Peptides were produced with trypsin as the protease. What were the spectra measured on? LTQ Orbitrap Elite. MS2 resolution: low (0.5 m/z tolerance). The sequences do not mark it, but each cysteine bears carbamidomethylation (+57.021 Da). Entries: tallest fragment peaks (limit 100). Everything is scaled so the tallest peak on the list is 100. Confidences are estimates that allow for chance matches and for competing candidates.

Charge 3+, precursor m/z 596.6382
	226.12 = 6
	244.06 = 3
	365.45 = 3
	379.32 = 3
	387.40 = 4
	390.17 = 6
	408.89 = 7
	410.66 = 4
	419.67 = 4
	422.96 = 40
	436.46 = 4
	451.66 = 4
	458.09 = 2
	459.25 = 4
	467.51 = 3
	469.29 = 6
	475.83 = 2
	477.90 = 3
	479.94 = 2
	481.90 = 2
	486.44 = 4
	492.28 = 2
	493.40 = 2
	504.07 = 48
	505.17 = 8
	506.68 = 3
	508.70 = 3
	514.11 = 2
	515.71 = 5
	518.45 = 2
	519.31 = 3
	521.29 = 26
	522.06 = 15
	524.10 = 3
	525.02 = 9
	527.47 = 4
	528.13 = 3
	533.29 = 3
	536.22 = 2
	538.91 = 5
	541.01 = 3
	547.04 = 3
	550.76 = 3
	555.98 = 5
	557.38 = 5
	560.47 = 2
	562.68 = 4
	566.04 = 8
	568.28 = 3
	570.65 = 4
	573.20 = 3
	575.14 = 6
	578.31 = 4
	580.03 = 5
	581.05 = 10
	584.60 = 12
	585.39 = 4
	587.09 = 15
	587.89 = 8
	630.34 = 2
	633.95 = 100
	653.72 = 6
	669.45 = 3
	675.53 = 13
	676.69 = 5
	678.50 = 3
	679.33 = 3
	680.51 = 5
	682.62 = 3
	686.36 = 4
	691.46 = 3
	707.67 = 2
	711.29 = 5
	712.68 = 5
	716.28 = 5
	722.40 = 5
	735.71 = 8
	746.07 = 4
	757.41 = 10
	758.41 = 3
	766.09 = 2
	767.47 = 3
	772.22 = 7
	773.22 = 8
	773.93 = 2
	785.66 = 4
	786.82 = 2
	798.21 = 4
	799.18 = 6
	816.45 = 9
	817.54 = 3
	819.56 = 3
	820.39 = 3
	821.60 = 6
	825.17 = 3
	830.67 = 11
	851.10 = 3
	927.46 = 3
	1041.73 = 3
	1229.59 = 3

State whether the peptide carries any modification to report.
No, nothing to report.

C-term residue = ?
Arginine (R)

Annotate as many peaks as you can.
816.45: y7 | 521.29: y9++ | 633.95: y11++ | 773.22: y13++ | 830.67: y14++ | 244.06: b2 | 422.96: b7++ | 504.07: b4-H2O | 505.17: b4-H2O M+1 | 817.54: y7 M+1

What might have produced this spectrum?
1. QDYDPKPKPSNEITR (secure, 99%)

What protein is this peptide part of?
Cordon-bleu ubiquitin-like domain-containing protein (A0A8C0TMM2), residues 970 to 984 (not unique: other genes encoding it, 15).

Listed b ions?
b2 and b7.

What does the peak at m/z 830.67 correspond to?
m/z 830.67 is identified as y14++, representing the last 14 residues (DYDPKPKPSNEITR), charge 2+.